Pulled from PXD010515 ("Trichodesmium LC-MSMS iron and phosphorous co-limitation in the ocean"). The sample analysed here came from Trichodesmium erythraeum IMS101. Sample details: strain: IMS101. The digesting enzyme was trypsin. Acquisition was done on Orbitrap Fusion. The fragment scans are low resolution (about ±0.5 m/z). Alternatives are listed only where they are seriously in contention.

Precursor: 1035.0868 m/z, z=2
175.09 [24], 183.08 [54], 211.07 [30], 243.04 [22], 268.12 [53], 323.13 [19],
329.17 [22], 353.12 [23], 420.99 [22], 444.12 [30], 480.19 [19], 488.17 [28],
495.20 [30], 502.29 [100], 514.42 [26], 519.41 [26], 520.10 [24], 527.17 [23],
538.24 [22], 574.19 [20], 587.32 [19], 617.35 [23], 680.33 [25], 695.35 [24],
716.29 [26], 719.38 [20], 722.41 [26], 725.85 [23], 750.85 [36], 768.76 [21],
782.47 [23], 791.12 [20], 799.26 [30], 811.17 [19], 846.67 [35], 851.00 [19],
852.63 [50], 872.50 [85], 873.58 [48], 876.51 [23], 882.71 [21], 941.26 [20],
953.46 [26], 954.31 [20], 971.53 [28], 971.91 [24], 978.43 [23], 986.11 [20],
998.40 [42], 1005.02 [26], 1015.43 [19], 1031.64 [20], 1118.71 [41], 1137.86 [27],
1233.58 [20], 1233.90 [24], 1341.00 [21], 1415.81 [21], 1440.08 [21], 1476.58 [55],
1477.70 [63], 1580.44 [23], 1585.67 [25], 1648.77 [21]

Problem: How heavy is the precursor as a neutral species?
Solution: 2068.159 Da, i.e. (m/z − 1.00728) × 2.

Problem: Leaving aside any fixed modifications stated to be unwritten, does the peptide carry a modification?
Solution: No, there is none to report.

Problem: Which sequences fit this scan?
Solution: VLPIGIENDFVGVVDLLTR (confidence 99%)

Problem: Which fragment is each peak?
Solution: 175.09: y1; 480.19: b5; 502.29: y4; 617.35: y5; 716.29: y6; 722.41: b7; 872.50: y8; 873.58: y8 iso1; 971.53: y9; 1118.71: y10; 1233.58: y11; 1476.58: y13; 1477.70: y13 iso1

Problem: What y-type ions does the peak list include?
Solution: y1, y4, y5, y6, y8, y9, y10, y11 and y13.

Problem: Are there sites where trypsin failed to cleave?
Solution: No.

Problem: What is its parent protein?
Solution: Elongation factor G 2 (fusA2, Q10W80), residues 161 to 179.